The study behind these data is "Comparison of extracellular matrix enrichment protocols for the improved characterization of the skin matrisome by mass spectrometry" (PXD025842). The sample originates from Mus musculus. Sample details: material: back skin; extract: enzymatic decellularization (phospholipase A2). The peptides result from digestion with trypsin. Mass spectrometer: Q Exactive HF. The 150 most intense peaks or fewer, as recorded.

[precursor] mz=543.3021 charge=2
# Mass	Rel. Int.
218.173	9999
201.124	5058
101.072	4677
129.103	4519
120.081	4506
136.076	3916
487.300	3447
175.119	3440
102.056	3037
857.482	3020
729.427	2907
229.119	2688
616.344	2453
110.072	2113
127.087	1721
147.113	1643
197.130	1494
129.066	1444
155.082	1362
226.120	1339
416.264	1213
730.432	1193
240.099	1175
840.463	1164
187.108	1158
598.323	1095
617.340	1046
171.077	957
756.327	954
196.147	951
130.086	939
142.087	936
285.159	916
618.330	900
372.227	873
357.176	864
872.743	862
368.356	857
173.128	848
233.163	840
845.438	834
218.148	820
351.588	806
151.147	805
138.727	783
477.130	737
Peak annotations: 175.119 (y1 +R); 416.264 (y3 +LQ); 487.300 (y4 +A); 616.344 (y5 +E); 729.427 (y6 +L); 857.482 (y7 +Q); 229.119 (b2 +VE); 357.176 (b3 +Q); 840.463 (y7-NH3); 201.124 (a2); 101.072 (imm Q); 102.056 (imm E); 730.432 (y6 M+1)
Proposed sequence: VEQLEALQR - very high
Molecular formula: C46H80N14O16
Monoisotopic mass: 1084.5877 Da
Intensity explained: 39%
Bond coverage: 6 of 8
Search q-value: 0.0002
Measured neutral mass: 1084.590 Da
Order not fixed by the main ion series: V1-E2, L7-Q8